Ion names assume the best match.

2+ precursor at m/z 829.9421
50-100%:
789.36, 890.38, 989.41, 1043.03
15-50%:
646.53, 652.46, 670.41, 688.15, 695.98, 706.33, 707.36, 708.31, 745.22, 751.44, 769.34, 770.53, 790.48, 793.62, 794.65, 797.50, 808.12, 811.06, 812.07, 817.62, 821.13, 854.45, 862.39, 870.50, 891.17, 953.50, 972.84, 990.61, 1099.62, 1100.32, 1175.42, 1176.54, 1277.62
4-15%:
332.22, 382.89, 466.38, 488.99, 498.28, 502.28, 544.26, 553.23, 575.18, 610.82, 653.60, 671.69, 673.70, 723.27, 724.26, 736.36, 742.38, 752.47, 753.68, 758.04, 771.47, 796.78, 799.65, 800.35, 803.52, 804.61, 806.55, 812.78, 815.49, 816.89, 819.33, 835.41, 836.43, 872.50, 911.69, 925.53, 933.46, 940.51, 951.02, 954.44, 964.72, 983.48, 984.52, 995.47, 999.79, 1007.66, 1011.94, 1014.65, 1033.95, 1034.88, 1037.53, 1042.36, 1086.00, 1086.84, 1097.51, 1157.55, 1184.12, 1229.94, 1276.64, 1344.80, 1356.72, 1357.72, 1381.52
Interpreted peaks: 789.36: y8, 890.38: y9 +T, 989.41: y10 +V, 1175.42: y11 +W, 1276.64: y12 +T, 670.41: b6, 769.34: b7 +V, 870.50: b8 +T, 1157.55: y11-H2O, 1357.72: y13-H2O, 466.38: b5-H2O, 751.44: b7-H2O, 821.13: precursor-H2O^2, 770.53: b7+i, 790.48: y8+i, 1176.54: y11+i
Candidates: {"AVIVTWVTPSEAGSNK": 0.99}
Modifications: none | Formula: C74H119N19O24 | Calculated mass: 1657.8675 Da | Precursor error: +1.3 ppm | Bond coverage: 5 of 15 | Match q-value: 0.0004 | Protein match: Purple acid phosphatase (KP509_05G097200, A0A8T2V159) | Taxon: Ceratopteris richardii | Neutral mass: 1657.870 Da

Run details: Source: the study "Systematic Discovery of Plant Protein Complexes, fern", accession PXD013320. Sample from Ceratopteris richardii. Peptides were produced with trypsin as the protease. The instrument used was Orbitrap Fusion. Fragment tolerance: 0.5 m/z.